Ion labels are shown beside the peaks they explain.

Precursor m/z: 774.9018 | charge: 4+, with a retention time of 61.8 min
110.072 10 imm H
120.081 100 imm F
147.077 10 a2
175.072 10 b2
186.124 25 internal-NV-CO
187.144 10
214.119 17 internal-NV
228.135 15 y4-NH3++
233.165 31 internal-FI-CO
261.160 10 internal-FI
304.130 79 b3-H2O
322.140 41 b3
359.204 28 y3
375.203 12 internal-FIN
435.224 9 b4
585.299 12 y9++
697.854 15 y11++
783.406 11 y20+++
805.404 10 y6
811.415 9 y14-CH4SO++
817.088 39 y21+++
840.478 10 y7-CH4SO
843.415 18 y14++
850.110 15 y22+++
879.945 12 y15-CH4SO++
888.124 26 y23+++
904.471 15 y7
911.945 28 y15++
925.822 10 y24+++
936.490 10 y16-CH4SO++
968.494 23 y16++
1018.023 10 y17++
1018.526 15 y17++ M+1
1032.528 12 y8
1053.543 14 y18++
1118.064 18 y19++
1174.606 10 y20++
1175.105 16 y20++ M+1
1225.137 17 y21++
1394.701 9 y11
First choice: SSFINVTLEAVLHSGFPQHQVM(ox)WLPSR (prob. 0.99)
Modifications: oxidation on M22
Chemical formula: C141H214N38O39S
Theoretical neutral mass: 3095.5651 Da
Mass error: +4.2 ppm
Explained intensity: 99%
Bonds covered: 18 of 26
Observed mass: 3095.578 Da

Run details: The sample analysed here came from Homo sapiens. Digested with trypsin. Fragmentation: HCD.